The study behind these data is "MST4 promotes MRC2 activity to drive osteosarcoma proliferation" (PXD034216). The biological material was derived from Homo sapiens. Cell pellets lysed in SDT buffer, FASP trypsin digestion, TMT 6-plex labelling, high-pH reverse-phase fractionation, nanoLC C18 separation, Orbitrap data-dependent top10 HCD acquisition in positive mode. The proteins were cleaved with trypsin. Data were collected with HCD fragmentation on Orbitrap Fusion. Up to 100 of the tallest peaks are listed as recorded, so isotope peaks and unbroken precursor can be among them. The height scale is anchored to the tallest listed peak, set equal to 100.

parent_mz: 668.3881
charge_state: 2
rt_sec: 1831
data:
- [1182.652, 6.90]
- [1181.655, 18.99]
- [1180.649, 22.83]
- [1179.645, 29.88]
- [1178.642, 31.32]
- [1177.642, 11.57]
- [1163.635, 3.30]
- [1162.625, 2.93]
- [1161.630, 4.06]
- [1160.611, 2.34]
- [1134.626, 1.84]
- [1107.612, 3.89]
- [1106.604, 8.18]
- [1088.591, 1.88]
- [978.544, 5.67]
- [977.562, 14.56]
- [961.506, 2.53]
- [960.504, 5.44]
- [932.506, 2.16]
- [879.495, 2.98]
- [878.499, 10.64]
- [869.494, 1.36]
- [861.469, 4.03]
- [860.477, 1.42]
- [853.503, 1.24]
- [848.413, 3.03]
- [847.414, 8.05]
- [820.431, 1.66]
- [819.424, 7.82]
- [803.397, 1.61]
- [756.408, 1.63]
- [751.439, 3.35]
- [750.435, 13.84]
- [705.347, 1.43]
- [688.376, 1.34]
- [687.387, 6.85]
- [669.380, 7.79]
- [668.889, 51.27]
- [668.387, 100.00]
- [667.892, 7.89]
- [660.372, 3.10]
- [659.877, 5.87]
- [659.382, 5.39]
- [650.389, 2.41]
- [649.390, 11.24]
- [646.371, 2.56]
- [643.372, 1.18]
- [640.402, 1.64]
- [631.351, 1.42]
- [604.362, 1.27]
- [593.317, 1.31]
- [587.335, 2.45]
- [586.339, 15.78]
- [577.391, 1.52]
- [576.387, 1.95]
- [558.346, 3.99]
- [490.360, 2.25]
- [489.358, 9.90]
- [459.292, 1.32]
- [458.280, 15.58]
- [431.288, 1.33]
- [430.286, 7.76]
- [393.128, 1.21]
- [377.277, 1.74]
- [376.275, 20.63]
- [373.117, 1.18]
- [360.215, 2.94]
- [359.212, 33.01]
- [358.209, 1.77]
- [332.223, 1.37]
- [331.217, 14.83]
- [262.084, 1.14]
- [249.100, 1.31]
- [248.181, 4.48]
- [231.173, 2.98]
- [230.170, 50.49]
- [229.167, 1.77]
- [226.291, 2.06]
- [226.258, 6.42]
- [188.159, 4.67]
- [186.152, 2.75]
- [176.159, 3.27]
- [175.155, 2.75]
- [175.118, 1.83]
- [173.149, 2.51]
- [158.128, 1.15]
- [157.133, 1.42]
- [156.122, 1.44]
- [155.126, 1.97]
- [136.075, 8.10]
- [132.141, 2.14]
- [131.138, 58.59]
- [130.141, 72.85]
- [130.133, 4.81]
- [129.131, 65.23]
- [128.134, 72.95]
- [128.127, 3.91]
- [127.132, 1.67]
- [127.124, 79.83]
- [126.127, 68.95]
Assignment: (tmt)-EVQTC(cam)LK(tmt) [99%]
Mods: a TMT 6/10/11-plex tag on the N-terminus, carbamidomethylation on C5 and a TMT 6/10/11-plex tag on K7; Mass error: -1.3 ppm; Explained intensity: 78%; Cleavages seen: 6 of 6; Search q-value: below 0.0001; Precursor neutral mass: 1334.762 Da; Residues whose order the peaks leave open: none
Assignments:
- 126.127: reporter ion
- 127.124: reporter ion
- 127.132: reporter ion
- 128.127: reporter ion
- 128.134: reporter ion
- 129.131: reporter ion
- 130.133: reporter ion
- 130.141: reporter ion
- 131.138: reporter ion
- 132.141: reporter ion M+1
- 230.170: intact tag
- 231.173: intact tag M+1
- 262.084: int(TC(cam))
- 331.217: a1
- 332.223: a1 M+1
- 359.212: b1
- 360.215: b1 M+1
- 376.275: y1
- 377.277: y1 M+1
- 430.286: a2
- 431.288: a2 M+1
- 458.280: b2
- 489.358: y2
- 490.360: y2 M+1
- 558.346: a3
- 586.339: b3
- 649.390: y3
- 650.389: y3 M+1
- 659.382: precursor-H2O++
- 659.877: precursor-NH3++
- 660.372: precursor-NH3++ M+1
- 668.387: precursor++
- 668.889: precursor++ M+1
- 687.387: b4
- 750.435: y4
- 751.439: y4 M+1
- 819.424: a5
- 820.431: a5 M+1
- 847.414: b5
- 848.413: b5 M+1
- 860.477: y5-H2O
- 861.469: y5-NH3
- 878.499: y5
- 879.495: y5 M+1
- 932.506: a6
- 960.504: b6
- 961.506: b6 M+1
- 977.562: y6